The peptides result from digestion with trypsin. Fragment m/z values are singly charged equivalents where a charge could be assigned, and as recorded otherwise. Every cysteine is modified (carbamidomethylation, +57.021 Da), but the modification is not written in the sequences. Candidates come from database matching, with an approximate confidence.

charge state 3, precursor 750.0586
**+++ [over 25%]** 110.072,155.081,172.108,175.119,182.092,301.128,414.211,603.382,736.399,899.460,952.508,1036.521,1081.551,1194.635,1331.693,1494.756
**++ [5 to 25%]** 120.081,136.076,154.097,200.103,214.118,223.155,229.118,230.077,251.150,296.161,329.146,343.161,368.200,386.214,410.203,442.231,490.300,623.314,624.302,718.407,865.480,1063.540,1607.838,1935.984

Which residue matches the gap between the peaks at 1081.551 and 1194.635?
A gap of 113.084 fits leucine or isoleucine (L/I), residue mass 113.084.

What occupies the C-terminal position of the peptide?
Arginine, R.

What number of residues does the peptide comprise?
Its length is 19 residues.

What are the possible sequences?
  QALDNVIYHLESFDITTIR, 99%

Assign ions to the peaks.
immonium H: 110.07
immonium F: 120.08
immonium Y: 136.08
a2: 172.11
y1: 175.12
b2-H2O: 182.09
b2: 200.10
int(NV): 214.12
int(HL-CO): 223.16
int(LD): 229.12
int(DN): 230.08
int(HL): 251.15
b3-NH3: 296.16
int(YH): 301.13
int(DNV): 329.15
int(LDN): 343.16
b4-H2O: 410.20
int(IYH): 414.21
int(LDNV): 442.23
y4: 490.30
y5: 603.38
b6-H2O: 623.31
b6-NH3: 624.30
y6: 718.41
b7-H2O: 736.40
y7: 865.48
b8-H2O: 899.46
y8: 952.51
b9-H2O: 1036.52
y9-H2O: 1063.54
y9: 1081.55
y10: 1194.64
y11: 1331.69
y12: 1494.76
y13: 1607.84
y16: 1935.98

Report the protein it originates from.
Asparagine synthetase [glutamine-hydrolyzing] (SFRICE_007934, A0A2H1V6T3, Spodoptera frugiperda), residues 325 to 343 (other genes whose proteins hold it: 1).

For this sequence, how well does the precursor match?
m/z calculated: 750.0585. Resulting error: +0.2 ppm.

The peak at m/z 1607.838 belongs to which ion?
It is y13 at m/z 1607.838: the last 13 residues (IYHLESFDITTIR), charge 1+.

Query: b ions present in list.
b2.